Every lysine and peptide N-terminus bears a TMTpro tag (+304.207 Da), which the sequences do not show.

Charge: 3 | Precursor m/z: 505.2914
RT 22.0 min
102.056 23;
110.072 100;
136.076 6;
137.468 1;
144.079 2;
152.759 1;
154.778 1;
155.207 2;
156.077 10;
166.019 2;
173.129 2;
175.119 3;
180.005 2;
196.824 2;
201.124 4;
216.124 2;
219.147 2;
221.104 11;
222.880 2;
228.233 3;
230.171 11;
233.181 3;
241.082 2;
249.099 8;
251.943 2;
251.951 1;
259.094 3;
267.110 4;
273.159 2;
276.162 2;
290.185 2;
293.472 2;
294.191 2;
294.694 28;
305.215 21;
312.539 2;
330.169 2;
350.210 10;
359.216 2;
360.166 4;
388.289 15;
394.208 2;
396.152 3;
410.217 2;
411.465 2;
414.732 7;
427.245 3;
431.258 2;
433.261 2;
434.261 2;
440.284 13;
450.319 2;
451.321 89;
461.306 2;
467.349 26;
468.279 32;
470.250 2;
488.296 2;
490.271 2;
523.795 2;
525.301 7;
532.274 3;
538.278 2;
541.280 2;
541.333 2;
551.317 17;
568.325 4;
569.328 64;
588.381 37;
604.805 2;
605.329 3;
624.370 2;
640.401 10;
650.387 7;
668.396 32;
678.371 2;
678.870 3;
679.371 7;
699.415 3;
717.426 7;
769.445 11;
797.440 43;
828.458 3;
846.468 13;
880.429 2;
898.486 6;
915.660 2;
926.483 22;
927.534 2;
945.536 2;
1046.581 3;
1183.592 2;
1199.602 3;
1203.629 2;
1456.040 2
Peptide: YTVEEHK (prob. 99%)
Modified residues: only the fixed ones
Elemental formula: C56[13C]14H110N12[15N]4O20
Error: +6.0 ppm
Share of listed intensity explained: 77%
Bond coverage: 6 of 6
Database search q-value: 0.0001
Species: Mus musculus
Measured neutral mass: 1512.852 Da
Order not shown by the fragments: none
Fragment assignments:
y1	451.321
y2	588.381
y2(2+)	294.694
y3	717.426
y3(2+)	359.216
y4	846.468
y5	945.536
y6	1046.581
y6(2+)	523.795
b1	468.279
b2	569.328
b3	668.396
b4	797.440
b5	926.483
b6(2+)	532.274
y3-H2O	699.415
y3-H2O(2+)	350.210
y4-H2O	828.458
y4-H2O(2+)	414.732
y5-H2O	927.534
b2-H2O	551.317
b3-H2O	650.387
a1	440.284
a2	541.333
a3	640.401
a4	769.445
a5	898.486
int. TV-CO	173.129
int. TV	201.124
int. EE-H2O	241.082
int. EH-H2O	249.099
int. EE	259.094
int. EH	267.110
int. TVE	330.169
int. EEH	396.152
imm. E	102.056
imm. H	110.072
imm. Y	136.076
intact tag	305.215

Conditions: organism=Mus musculus. Experimental condition: run type: fraction series; material: liver; fraction: 31. Peptides were generated by digestion with trypsin. MS instrument: Orbitrap Exploris 480 | fragmentation: HCD.